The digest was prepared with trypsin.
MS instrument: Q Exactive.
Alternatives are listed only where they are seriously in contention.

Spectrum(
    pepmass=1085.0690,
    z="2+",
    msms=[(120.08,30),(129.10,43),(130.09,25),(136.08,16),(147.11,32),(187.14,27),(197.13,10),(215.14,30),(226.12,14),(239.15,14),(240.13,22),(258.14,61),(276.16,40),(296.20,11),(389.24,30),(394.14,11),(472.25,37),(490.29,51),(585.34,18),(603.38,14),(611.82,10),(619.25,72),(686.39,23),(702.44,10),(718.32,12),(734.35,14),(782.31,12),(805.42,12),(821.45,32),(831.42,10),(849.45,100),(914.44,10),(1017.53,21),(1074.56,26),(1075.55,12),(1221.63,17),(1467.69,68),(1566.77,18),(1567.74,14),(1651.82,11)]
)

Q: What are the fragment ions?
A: Imm-F 120.08, y1-H2O 129.10, y1-NH3 130.09, Imm-Y 136.08, y1 147.11, internal IT-CO 187.14, internal IT-H2O 197.13, internal IT 215.14, internal PAG 226.12, b2-NH3 239.15, y2-H2O 258.14, y2 276.16, y3 389.24, internal FMD 394.14, b4 472.25, y4 490.29, b5 585.34, y5 603.38, internal PAGFMD 619.25, b6 686.39, y6 702.44, b13++ 734.35, a7 821.45, b15-H2O++ 831.42, b7 849.45, b9 1017.53, b10 1074.56, b11 1221.63, b13 1467.69, b14 1566.77

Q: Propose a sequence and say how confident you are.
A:
1) VRTDITYPAGFMDVITIEK - very high